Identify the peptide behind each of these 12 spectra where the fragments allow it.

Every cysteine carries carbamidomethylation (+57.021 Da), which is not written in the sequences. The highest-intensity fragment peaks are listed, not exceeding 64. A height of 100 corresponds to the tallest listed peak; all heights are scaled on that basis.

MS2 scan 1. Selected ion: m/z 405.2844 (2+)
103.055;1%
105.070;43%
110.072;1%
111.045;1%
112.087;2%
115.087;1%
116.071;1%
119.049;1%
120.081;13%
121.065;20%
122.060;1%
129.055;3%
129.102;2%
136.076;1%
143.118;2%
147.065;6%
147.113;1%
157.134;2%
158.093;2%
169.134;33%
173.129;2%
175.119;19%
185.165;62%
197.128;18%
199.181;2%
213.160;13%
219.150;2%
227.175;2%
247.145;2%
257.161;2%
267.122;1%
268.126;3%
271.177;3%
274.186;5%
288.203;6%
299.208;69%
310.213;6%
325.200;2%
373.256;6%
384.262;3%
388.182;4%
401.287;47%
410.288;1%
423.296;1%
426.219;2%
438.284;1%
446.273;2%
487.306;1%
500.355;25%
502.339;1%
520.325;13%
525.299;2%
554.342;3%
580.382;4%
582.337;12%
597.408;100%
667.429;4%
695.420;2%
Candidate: VIPVILR
Certainty: leaning
Labelled peaks: imm(R-NH3) = 112.087; y1-NH3 = 158.093; int(PV-CO) = 169.134; y1 = 175.119; a2 = 185.165; int(PV) = 197.128; int(IL-CO) = 199.181; b2 = 213.160; int(IL) = 227.175; y2-NH3 = 271.177; y2 = 288.203; y5 2+ = 299.208; b3 = 310.213; y3-NH3 = 384.262; y3 = 401.287; int(IPVI) = 423.296; y4 = 500.355; y5-NH3 = 580.382; y5 = 597.408

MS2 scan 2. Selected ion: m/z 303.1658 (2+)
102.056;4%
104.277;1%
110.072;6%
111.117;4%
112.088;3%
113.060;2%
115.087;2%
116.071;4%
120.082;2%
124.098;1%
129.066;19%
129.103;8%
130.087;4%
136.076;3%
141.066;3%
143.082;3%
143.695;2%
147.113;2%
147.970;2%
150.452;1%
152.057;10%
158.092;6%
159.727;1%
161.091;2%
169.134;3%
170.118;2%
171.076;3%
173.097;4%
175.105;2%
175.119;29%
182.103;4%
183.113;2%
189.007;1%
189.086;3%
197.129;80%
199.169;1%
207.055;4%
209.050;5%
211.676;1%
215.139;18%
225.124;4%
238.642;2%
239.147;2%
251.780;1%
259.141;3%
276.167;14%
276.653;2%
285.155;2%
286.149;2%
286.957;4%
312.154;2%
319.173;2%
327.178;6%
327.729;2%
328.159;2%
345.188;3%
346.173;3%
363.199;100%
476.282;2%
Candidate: no peptide assigned

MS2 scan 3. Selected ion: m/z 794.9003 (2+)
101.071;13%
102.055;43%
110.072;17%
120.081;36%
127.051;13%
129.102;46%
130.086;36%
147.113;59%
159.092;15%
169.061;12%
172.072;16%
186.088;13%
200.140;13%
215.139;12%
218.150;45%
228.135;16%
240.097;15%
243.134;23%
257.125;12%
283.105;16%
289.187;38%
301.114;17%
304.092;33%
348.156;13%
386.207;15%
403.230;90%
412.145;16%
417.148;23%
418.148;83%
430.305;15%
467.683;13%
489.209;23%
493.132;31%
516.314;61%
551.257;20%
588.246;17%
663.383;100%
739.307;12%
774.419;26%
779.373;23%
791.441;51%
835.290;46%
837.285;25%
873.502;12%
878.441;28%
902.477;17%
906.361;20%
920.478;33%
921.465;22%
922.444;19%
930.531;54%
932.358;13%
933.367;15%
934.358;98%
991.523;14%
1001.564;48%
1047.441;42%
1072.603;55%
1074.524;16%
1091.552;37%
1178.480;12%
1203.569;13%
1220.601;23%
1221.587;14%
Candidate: GSEGWAAGADASVALVK
Certainty: fairly confident
Molecular formula: C69H109N19O24
Bonds covered: 6 of 16
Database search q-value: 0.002
Source protein: Ysc84 actin-binding domain-containing protein (C7S16_6324, A0AAW9CLU6)
Labelled peaks: imm(E) = 102.055; b2-H2O = 127.051; y1-H2O = 129.102; y1-NH3 = 130.086; y1 = 147.113; imm(W) = 159.092; y4 = 430.305; b6 = 588.246; y9 = 873.502; y10 = 930.531; y11 = 1001.564; y12 = 1072.603

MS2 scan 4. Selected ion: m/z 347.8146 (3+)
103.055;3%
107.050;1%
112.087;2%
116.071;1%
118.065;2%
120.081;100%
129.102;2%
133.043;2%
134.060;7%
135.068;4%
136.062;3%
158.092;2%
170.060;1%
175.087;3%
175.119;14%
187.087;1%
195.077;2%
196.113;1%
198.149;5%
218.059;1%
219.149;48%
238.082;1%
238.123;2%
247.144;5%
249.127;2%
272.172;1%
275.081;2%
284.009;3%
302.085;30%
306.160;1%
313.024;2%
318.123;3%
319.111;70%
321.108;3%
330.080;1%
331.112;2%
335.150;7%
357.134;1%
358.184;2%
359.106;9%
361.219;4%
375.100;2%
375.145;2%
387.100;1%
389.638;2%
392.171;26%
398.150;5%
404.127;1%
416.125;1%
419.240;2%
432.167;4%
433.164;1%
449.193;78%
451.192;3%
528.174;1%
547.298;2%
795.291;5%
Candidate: GCTAM(ox)IGCR
Certainty: tentative
Labelled peaks: imm(R-NH3) = 112.087; imm(C(cam)) = 133.043; y1-NH3 = 158.092; y1 = 175.119; b2 = 218.059; y2-NH3 = 318.123; b3 = 319.111; y2 = 335.150; y3-NH3 = 375.145; y3 = 392.171

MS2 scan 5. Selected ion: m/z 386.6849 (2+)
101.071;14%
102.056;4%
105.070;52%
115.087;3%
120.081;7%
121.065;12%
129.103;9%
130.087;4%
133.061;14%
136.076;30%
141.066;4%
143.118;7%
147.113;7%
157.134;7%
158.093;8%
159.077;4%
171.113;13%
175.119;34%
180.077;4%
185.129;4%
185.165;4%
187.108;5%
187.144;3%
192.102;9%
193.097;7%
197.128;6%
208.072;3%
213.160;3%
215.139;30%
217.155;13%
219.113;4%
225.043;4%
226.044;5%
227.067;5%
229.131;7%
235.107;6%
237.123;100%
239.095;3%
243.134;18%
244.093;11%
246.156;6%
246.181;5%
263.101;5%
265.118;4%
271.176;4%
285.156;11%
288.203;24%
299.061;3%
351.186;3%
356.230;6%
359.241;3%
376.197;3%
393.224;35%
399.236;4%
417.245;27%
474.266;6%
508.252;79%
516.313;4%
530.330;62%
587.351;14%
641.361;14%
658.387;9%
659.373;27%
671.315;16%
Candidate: not identified

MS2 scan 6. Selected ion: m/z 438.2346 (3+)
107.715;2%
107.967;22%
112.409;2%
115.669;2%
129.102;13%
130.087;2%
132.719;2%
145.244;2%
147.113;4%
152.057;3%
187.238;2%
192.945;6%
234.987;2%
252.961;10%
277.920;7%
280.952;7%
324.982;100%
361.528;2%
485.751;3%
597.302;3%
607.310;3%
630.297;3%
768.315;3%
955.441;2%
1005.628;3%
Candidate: no reliable match

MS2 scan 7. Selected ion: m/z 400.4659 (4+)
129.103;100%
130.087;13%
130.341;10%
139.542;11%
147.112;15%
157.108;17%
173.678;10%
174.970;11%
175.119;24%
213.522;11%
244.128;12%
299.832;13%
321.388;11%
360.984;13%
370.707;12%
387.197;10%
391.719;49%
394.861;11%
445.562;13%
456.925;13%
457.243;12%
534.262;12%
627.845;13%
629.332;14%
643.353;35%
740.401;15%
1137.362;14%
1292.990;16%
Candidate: no confident match

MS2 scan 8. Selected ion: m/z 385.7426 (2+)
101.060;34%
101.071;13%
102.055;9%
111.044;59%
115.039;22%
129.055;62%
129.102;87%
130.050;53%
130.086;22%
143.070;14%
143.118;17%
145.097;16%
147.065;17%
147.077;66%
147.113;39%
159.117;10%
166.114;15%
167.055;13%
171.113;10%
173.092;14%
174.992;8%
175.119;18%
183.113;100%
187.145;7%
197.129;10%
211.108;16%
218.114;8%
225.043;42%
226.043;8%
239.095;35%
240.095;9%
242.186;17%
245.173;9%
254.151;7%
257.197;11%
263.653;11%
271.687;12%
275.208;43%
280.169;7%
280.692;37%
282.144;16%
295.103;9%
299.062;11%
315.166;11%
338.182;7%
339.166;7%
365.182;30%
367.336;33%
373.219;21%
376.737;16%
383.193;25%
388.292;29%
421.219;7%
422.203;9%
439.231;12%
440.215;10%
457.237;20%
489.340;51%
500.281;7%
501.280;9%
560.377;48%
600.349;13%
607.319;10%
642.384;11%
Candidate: (pyro)-QVATIKK
Certainty: leaning
Labelled peaks: imm(Q) = 101.071; y1-H2O = 129.102; y1-NH3 = 130.086; y1 = 147.113; a2 = 183.113; b2 = 211.108; y4 2+ = 245.173; a3 = 254.151; y2-H2O = 257.197; y5-H2O 2+ = 271.687; y2 = 275.208; y5 2+ = 280.692; b3 = 282.144; b4-H2O = 365.182; precursor-H2O 2+ = 376.737; b4 = 383.193; y3 = 388.292; y4 = 489.340; y5 = 560.377

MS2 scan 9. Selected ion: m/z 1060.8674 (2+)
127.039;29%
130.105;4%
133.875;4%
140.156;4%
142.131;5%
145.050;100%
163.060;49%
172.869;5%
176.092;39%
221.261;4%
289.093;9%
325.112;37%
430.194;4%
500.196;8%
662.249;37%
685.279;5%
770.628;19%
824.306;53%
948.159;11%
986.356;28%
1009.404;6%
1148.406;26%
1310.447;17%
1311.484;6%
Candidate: unknown

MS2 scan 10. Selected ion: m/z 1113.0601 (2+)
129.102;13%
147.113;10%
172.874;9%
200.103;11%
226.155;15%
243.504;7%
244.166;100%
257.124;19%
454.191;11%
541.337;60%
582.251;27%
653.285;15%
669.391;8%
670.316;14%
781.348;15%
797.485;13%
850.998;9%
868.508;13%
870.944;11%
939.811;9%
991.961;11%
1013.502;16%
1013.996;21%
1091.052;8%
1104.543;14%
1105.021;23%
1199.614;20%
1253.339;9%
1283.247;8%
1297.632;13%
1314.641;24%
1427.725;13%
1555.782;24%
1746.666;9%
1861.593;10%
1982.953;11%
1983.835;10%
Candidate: no peptide assigned

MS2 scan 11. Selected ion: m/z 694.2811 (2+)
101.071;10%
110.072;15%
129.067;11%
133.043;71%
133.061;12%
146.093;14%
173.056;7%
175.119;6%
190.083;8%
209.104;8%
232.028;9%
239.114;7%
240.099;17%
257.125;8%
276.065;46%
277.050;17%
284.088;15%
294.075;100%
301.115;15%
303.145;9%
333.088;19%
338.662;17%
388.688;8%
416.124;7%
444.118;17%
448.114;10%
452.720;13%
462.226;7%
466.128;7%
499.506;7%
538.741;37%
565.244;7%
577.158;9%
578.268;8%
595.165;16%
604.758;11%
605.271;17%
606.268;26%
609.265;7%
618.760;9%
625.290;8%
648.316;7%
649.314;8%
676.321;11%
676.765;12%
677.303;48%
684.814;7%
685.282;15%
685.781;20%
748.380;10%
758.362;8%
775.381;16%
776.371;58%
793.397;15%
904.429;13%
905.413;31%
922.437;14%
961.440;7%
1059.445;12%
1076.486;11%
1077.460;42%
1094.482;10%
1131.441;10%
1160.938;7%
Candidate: no confident match

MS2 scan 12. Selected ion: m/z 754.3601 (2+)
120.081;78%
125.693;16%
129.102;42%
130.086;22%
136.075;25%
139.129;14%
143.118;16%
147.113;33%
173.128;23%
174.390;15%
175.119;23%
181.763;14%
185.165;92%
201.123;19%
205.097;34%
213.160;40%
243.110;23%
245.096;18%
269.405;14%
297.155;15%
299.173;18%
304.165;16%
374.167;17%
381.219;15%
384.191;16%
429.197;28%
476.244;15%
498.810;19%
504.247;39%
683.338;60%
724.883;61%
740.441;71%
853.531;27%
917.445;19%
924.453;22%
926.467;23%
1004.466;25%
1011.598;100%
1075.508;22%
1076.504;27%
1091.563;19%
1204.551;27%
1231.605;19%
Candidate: FGVEASYAPFEYK
Certainty: confident
Molecular formula: C73H98N14O21
Bonds covered: 7 of 12
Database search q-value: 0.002
Source protein: Lysine-arginine-ornithine-binding periplasmic family protein (C7S16_1465, A0AAW9D596)
Labelled peaks: imm(F) = 120.081; y1-H2O = 129.102; y1-NH3 = 130.086; imm(Y) = 136.075; y1 = 147.113; b2 = 205.097; b3 = 304.165; b5 = 504.247; y5 = 683.338; y7 = 917.445; y8 = 1004.466; y9 = 1075.508; y9 13C = 1076.504; y10 = 1204.551

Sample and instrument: Species in the dataset: Homo sapiens and Burkholderia thailandensis. Digestion protease: trypsin. Tandem mass spectra were obtained on Q Exactive.